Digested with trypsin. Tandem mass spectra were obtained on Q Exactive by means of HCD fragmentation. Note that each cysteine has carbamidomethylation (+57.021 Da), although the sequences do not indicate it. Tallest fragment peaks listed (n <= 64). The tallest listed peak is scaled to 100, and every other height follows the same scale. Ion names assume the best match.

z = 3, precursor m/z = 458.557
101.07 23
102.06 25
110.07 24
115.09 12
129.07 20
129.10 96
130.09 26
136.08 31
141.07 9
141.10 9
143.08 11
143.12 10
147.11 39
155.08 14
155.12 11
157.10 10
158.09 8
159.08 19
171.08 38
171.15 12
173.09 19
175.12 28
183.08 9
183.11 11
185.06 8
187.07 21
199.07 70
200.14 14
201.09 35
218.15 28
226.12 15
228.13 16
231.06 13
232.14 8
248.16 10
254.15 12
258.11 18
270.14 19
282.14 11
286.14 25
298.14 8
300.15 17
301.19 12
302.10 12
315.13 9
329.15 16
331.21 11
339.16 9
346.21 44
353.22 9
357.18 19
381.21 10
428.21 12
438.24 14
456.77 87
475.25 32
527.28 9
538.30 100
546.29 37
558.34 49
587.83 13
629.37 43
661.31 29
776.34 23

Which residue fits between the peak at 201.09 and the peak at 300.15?
For a gap of 99.06, the match is valine (V), with residue mass 99.07.

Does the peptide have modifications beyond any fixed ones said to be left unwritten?
No modifications to list.

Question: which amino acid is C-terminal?
K, that is, lysine.

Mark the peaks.
147.11 = y1 +K, 218.15 = y2 +A, 346.21 = y4 +GA, 475.25 = y5 +E, 546.29 = y6 +A, 661.31 = y7 +D, 776.34 = y8 +D, 201.09 = b2 +EA, 300.15 = b3 +V, 527.28 = b6 +VGA, 129.10 = y1-H2O, 130.09 = y1-NH3, 200.14 = y2-H2O, 183.08 = b2-H2O, 282.14 = b3-H2O, 381.21 = b4-H2O, 438.24 = b5-H2O, 102.06 = a1, 173.09 = a2, 228.13 = VGA internal, 258.11 = AAD internal, 302.10 = ADD internal, 315.13 = GAAD internal, 329.15 = AEGA internal

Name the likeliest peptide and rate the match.
  EAVVGAADDAEGAAK [near certain, 99%]

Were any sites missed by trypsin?
Missed cleavages: none.

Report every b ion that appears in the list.
b2, b3 and b6.

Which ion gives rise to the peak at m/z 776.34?
m/z 776.34 is identified as y8, representing the last 8 residues (DDAEGAAK), charge 1+.